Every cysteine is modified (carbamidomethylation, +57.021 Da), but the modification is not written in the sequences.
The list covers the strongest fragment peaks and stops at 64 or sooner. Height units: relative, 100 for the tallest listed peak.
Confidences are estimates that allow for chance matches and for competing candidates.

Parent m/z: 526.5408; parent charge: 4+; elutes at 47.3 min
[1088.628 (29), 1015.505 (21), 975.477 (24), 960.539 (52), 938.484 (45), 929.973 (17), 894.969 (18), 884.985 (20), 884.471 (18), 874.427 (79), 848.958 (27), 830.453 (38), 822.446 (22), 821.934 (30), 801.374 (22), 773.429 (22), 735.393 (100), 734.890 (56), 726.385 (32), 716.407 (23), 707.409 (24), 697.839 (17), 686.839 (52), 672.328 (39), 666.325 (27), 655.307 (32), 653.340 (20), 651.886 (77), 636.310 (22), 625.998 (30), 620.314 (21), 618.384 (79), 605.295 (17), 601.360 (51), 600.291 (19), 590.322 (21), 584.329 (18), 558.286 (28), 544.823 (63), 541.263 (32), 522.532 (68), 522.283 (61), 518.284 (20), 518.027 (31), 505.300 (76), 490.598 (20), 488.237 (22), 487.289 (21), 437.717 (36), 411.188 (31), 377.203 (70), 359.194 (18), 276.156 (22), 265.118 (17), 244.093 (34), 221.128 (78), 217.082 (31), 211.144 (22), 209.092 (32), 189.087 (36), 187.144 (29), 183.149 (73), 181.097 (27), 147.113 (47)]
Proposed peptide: KVSENNETIKDNILKTEK (0.99)
Mods: none | Monoisotopic mass: 2102.1219 Da | Mass error: +5.8 ppm | Protein's organism: Homo sapiens | Order not shown by the fragments: K1-V2, D11-N12
Fragment assignments:
ion	m/z
y1	147.113
int(SE-28)	189.087
b2-17	211.144
int(SE)	217.082
int(EN)	244.093
y2	276.156
y3-18	359.194
y3	377.203
y4-18	487.289
y4	505.300
p-17^4	522.283
p-17^4 M+1	522.532
b5-17	541.263
y9^2	544.823
b5	558.286
y10^2	601.360
y5	618.384
y16^3	625.998
y11^2	651.886
b6-17	655.307
b6	672.328
b12^2	686.839
y12-18^2	707.409
y12^2	716.407
y13^2	773.429
b7	801.374
y14-17^2	821.934
y14^2	830.453
y15^2	894.969
y16-17^2	929.973
y16^2	938.484
y8	960.539
b9	1015.505
y9	1088.628

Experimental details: Source species: Homo sapiens. The sample: strain: HEK293T; material: cells. Peptides were produced with trypsin as the protease. The experiment used HCD for fragmentation.